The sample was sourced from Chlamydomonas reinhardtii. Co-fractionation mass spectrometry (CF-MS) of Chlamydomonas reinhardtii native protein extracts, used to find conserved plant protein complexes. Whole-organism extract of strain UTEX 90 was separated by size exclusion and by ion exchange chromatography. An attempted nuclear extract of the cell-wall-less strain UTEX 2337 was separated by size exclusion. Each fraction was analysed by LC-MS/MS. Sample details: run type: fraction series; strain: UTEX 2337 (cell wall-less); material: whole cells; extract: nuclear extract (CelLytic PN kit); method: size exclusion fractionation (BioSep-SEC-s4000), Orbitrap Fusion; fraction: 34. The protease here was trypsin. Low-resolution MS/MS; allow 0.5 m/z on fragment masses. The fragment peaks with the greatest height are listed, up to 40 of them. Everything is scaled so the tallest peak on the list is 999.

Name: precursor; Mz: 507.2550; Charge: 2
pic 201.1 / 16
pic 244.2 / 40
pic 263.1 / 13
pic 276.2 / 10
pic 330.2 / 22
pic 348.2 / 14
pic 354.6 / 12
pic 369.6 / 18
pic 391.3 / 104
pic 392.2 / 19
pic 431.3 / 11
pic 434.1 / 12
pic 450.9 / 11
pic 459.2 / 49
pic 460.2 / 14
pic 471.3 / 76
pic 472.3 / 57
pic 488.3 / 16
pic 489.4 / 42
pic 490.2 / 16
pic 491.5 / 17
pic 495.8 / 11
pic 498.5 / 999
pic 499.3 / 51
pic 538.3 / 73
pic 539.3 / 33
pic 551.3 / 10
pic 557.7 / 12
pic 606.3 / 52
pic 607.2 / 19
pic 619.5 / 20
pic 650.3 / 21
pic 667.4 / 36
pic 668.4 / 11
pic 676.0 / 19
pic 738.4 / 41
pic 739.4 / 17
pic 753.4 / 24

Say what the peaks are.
[(244.2, "y2"), (330.2, "b3-17"), (391.3, "y3"), (392.2, "y3 13C"), (459.2, "b4-17"), (460.2, "b4-17 13C"), (498.5, "prec-18^2+"), (538.3, "y4"), (539.3, "y4 13C"), (606.3, "b5-17"), (607.2, "b5-17 13C"), (650.3, "y5-17"), (667.4, "y5"), (668.4, "y5 13C"), (738.4, "y6"), (739.4, "y6 13C"), (753.4, "b6-17")]

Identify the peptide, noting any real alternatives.
QFAEFFPK
Est. probability: 0.99
Close rivals: nothing close

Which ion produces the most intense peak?
You are looking at prec-18^2+ at m/z 498.5, which corresponds to the whole peptide after loss of water.